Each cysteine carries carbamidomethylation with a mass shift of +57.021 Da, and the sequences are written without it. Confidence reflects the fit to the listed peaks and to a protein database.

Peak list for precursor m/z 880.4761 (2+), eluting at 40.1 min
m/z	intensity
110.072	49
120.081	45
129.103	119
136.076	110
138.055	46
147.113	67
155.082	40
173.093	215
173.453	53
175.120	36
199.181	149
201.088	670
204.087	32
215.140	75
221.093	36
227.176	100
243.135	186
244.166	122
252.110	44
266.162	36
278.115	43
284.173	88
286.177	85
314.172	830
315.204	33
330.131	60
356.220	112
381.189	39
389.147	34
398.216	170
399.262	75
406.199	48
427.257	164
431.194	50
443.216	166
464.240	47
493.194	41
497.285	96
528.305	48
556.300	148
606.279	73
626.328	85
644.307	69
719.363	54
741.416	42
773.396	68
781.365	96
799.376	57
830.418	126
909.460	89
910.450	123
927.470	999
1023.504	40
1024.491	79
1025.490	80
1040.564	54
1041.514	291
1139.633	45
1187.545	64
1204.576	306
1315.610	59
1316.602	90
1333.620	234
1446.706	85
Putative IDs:
#1 YLDTKVEGLPETVAPK (0.90)
Modifications: none
Chemical formula: C80H130N18O26
Calculated mass: 1758.9404 Da
Intensity explained: 7%
Cleavages seen: 6 of 15
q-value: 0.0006
Order taken from the database: Y1-K5, E7-L9, P10-V13
Peak identities:
y1-H2O	129.103
imm(Y)	136.076
y1	147.113
y2	244.166
y3	315.204
y7	741.416
y10	1040.564
y11	1139.633
Another precursor seems to contribute: AEIIEYNPGFEVNHK, charge 2, m/z 880.44; its peaks: b2 201.088, y2 284.173, b3 314.172, y3 398.216, b4 427.257, y4 497.285, b5 556.300, y5 626.328, b6 719.363, y6 773.396, y7 830.418, y8 927.470, y9 1041.514, y10 1204.576, y11 1333.620, y12 1446.706

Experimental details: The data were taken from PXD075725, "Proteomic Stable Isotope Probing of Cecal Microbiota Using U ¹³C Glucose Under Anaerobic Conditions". Sample details: organism: mouse cecal microbiota; treatment: 100% U-13C glucose labelling; medium: deoxygenated M9 medium with 0.3 g/L sodium thioglycolate; setting: anaerobic incubation. Digest: trypsin. Acquisition: HCD on Orbitrap Fusion Lumos.